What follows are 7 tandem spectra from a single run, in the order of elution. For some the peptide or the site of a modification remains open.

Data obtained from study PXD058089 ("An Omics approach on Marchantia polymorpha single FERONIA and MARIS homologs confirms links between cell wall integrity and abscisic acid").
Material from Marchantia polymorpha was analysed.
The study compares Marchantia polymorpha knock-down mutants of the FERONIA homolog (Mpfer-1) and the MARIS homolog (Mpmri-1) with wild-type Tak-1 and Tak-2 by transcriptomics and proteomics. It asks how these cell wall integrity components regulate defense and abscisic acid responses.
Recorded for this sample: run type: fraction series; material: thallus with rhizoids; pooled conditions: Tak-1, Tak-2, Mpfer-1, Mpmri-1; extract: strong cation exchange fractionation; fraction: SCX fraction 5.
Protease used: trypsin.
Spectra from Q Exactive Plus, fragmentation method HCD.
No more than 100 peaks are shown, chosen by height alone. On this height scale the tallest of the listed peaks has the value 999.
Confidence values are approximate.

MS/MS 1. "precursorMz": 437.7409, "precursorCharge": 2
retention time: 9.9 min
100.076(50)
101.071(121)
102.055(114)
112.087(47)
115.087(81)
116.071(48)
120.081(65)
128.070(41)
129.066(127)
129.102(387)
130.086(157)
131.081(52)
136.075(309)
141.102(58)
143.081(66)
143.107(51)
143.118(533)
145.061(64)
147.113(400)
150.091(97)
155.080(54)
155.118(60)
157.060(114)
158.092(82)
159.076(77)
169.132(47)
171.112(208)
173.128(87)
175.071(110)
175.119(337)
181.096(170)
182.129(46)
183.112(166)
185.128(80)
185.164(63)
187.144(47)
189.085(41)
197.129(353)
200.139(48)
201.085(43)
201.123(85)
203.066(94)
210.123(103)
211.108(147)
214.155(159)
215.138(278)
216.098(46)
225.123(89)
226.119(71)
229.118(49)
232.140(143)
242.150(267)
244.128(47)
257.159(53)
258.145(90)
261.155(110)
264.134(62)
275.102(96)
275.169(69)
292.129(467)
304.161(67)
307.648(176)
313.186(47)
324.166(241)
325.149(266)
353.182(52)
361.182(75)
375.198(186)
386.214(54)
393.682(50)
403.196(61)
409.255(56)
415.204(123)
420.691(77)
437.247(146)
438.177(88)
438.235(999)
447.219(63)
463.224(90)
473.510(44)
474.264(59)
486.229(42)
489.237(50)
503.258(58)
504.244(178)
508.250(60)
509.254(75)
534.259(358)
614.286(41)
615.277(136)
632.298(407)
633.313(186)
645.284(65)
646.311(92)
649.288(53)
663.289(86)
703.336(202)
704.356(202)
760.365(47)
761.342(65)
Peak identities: 112.09 immonium R-NH3, 143.12 a2, 158.09 y1-NH3, 171.11 b2, 175.12 y1, 214.16 a3, 232.14 y2, 242.15 b3, 463.22 y5, 534.26 y6, 704.36 y8
Best hit: VAAVAGSSGR
Estimated probability: 0.75

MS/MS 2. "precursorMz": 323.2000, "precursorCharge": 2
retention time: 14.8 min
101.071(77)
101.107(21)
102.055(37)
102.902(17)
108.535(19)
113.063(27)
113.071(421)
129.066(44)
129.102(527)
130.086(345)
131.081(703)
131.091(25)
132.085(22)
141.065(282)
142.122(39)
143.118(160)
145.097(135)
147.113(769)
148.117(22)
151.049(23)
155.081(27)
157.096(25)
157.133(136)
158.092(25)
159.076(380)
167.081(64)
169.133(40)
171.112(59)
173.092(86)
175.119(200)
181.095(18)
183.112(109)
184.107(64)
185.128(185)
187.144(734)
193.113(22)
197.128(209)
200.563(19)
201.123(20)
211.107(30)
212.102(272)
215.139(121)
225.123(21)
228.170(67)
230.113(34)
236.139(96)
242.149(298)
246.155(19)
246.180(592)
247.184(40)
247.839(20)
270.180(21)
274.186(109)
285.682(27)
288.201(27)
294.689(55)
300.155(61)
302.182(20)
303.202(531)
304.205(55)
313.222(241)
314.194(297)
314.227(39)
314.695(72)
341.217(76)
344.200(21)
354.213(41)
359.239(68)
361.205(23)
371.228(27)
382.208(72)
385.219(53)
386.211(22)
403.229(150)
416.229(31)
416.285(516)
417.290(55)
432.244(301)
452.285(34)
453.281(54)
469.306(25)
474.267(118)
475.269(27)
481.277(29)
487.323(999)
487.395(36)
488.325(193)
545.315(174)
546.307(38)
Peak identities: 101.11 immonium K, 129.10 y1-H2O, 130.09 y1-NH3, 131.08 a2, 131.09 y1-NH3 13C, 132.09 a2 13C, 141.07 b2-H2O, 143.12 internal LG-CO, 145.10 internal TA-CO, 147.11 y1, 148.12 y1 13C, 155.08 internal TA-H2O, 157.10 internal GV, 157.13 internal AL-CO, 159.08 b2, 171.11 internal LG, 173.09 internal TA, 185.13 internal AL, 212.10 b3-H2O, 228.17 y2-H2O, 230.11 b3, 242.15 internal ALG, 246.18 y2, 247.18 y2 13C, 270.18 internal LGV, 285.68 y6-H2O++, 294.69 y6++, 303.20 y3, 304.21 y3 13C, 314.19 precursor-H2O++, 314.70 precursor-H2O++ 13C, 341.22 internal ALGV, 382.21 b5-H2O, 416.29 y4, 417.29 y4 13C, 481.28 b6-H2O, 487.32 y5, 488.33 y5 13C
Best hit: GTALGVK
Estimated probability: 0.95

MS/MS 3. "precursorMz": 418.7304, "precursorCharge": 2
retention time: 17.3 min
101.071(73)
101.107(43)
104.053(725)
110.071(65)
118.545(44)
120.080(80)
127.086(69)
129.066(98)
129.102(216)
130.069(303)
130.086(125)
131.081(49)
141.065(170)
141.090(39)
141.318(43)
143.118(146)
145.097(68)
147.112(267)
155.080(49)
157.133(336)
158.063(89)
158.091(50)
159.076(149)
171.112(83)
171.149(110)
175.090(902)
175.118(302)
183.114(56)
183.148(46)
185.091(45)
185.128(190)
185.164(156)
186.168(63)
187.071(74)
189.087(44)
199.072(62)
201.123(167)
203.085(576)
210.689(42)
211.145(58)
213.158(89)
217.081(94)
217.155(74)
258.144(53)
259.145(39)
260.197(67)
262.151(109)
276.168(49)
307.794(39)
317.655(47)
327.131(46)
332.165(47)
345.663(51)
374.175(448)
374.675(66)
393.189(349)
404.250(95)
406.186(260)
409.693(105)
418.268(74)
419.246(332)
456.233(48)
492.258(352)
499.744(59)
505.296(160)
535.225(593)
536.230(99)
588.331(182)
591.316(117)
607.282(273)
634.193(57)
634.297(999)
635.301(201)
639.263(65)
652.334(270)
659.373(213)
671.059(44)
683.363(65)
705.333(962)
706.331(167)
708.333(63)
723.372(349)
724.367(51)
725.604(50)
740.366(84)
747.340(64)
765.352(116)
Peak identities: 101.11 immonium K, 104.05 immonium M, 129.10 y1-H2O, 130.09 y1-NH3, 147.11 y1, 157.13 a2, 185.13 b2, 260.20 y2, 332.17 b3, 404.25 y4, 505.30 y5, 588.33 y6-CH4SO, 652.33 y6, 659.37 y7-CH4SO, 723.37 y7
Best hit: LAM(+15.99)TGSIK
Estimated probability: 0.95
Probable second peptide in the scan: AGTDVMSR, charge 2, m/z 418.70; its peaks: 129.07 b2, 175.12 y1, 262.15 y2, 393.19 y3, 492.26 y4, 708.33 y6, 765.35 y7

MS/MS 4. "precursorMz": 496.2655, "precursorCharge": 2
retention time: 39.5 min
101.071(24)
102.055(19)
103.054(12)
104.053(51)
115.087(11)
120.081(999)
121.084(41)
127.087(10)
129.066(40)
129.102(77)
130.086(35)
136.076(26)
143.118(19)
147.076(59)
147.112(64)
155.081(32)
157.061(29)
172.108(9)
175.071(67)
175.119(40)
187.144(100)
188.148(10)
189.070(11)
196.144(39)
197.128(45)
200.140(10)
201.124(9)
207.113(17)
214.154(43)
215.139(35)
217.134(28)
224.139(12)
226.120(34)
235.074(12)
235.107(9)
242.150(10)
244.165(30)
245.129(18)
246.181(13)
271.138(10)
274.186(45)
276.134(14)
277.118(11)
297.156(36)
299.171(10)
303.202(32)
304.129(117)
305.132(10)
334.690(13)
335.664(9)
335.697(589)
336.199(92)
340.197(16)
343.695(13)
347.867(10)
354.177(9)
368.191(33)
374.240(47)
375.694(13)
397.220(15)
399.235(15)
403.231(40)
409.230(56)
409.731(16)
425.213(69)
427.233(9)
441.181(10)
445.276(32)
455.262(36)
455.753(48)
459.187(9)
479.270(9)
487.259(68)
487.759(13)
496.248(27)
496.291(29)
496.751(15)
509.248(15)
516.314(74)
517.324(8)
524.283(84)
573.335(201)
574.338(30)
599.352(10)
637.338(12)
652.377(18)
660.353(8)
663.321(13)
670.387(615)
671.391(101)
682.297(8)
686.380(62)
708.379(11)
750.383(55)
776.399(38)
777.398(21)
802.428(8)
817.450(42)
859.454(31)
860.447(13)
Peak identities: 101.07 a1, 102.06 immonium E, 104.05 immonium M, 175.12 y1, 214.15 a2, 224.14 b2-H2O, 242.15 b2, 274.19 y2, 343.70 y6-CH4SO++, 375.69 y6++, 403.23 y3, 459.19 b4-NH3, 487.26 precursor-H2O++, 487.76 precursor-H2O++ 13C, 516.31 y4, 599.35 y5-CH4SO, 686.38 y6-CH4SO, 750.38 y6
Best hit: QISM(+15.99)IEVR
Estimated probability: 0.70

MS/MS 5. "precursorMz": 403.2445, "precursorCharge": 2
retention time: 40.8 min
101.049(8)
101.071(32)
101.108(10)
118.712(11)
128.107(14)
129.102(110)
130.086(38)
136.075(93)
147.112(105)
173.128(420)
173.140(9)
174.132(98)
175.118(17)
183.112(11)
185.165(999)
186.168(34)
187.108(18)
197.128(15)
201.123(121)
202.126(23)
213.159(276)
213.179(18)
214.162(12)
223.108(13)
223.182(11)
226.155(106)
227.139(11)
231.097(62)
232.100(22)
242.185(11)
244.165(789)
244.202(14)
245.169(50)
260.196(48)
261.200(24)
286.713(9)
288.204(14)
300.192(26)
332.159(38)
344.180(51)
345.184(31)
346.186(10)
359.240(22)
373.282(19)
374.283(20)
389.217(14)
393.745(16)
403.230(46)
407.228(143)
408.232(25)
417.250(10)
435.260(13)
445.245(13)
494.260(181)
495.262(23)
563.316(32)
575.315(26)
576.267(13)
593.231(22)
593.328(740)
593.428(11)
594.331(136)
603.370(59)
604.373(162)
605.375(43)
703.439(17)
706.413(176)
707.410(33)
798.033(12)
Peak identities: 101.11 immonium K, 129.10 y1-H2O, 130.09 y1-NH3, 136.08 immonium Y, 147.11 y1, 185.17 a2, 186.17 a2 13C, 187.11 internal VS, 213.16 b2, 214.16 b2 13C, 226.16 y2-H2O, 227.14 y2-NH3, 244.17 y2, 245.17 y2 13C, 300.19 internal IVS, 389.22 y3-H2O, 407.23 y3, 408.23 y3 13C, 494.26 y4, 495.26 y4 13C, 575.32 y5-H2O, 593.33 y5, 594.33 y5 13C, 706.41 y6, 707.41 y6 13C
Best hit: VIVSYPK
Estimated probability: 0.98

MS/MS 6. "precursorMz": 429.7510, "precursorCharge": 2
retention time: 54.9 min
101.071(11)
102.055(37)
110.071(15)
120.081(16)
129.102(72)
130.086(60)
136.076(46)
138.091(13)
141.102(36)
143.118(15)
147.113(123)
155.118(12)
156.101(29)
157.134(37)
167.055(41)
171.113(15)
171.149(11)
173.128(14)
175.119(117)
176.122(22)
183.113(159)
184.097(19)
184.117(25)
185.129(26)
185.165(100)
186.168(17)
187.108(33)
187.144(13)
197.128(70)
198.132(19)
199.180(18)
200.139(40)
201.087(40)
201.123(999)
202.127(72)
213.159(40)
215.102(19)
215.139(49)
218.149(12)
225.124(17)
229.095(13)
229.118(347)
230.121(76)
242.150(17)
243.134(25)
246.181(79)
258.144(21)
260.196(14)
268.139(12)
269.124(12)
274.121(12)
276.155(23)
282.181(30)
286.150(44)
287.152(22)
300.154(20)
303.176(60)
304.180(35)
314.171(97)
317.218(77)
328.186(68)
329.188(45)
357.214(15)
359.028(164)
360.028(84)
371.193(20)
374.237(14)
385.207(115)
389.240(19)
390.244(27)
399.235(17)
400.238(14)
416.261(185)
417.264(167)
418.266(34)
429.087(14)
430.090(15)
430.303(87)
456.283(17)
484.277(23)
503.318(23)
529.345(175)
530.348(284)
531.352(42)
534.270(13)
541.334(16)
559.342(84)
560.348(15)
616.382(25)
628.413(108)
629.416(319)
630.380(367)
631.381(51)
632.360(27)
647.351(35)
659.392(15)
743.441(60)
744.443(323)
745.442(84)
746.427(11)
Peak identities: 102.06 immonium E, 129.10 y1-H2O, 130.09 y1-NH3, 147.11 y1, 201.12 a2, 202.13 a2 13C, 229.12 b2, 230.12 b2 13C, 246.18 y2, 300.15 b3, 314.17 internal LAE, 317.22 y3, 385.21 internal AEIA, 541.33 y5-H2O, 559.34 y5, 560.35 y5 13C, 630.38 y6, 631.38 y6 13C
Best hit: DLAEIAVK
Estimated probability: 0.70
Probable second peptide in the scan: LDVLIQR, charge 2, m/z 428.77; its peaks: 175.12 y1, 303.18 y2, 328.19 b3, 416.26 y3, 529.35 y4, 628.41 y5, 743.44 y6

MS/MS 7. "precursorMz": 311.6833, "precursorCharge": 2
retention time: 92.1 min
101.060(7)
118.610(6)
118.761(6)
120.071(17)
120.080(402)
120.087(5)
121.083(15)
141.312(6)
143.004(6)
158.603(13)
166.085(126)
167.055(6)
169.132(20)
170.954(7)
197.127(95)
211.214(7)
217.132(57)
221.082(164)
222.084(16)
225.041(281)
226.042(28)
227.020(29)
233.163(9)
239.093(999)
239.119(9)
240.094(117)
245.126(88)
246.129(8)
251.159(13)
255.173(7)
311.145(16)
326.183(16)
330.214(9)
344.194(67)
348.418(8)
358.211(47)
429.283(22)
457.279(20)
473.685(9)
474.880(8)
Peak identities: no ion series assigned
Best hit: not identified